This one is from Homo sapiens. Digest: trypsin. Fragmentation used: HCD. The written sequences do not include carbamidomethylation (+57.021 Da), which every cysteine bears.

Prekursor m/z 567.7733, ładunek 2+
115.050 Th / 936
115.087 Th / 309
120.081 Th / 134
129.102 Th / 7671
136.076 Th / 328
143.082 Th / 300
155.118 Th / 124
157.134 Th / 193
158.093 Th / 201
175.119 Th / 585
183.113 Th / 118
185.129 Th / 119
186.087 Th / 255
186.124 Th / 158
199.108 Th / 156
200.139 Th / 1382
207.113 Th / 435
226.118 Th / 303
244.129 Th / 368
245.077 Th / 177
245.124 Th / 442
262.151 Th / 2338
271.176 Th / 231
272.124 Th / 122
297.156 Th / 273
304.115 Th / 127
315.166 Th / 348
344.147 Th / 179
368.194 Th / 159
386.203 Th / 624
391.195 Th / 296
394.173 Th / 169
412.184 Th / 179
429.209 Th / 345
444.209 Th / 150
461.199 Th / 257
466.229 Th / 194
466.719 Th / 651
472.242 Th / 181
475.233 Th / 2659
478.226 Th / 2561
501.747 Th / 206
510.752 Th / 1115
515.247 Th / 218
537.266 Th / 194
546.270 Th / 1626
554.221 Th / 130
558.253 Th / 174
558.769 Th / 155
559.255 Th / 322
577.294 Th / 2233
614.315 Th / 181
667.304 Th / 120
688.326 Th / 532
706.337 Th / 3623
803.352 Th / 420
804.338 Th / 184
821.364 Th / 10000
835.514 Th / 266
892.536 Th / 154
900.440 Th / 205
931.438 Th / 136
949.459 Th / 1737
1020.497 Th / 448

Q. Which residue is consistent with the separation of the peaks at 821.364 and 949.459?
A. gap=128.095; residue=lysine (K); residue mass=128.095

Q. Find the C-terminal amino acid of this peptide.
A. It is arginine (R).

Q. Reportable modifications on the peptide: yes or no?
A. Reportable modification: yes; carbamylation on the N-terminus.

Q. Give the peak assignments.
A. 115.050 b1; 158.093 a2; 175.119 y1; 186.087 b2; 200.139 AK internal; 244.129 KD internal; 245.077 DE internal; 245.124 y2-NH3; 262.151 y2; 297.156 b3-NH3; 304.115 SES internal; 315.166 AKD internal; 344.147 DEV internal; 391.195 y3; 412.184 b4-NH3; 429.209 b4; 444.209 AKDE internal; 461.199 y4-NH3; 466.229 y8-H2O++; 466.719 y8-NH3++; 472.242 KDEV internal; 475.233 y8++; 478.226 y4; 501.747 y9-H2O++; 510.752 y9++; 558.253 b5; 558.769 precursor-H2O++; 559.255 precursor-NH3++; 577.294 y5; 688.326 y6-H2O; 706.337 y6; 803.352 y7-H2O; 804.338 y7-NH3; 821.364 y7; 949.459 y8; 1020.497 y9

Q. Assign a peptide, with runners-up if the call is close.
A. [Carbamyl]-AAKDEVSESR
Chance of being right: 99%

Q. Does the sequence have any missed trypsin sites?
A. Yes: after K3 (1 in all).

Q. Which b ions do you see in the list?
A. b1, b2, b4 and b5.

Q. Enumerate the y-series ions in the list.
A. y1, y2, y3, y4, y5, y6, y7, y8 and y9.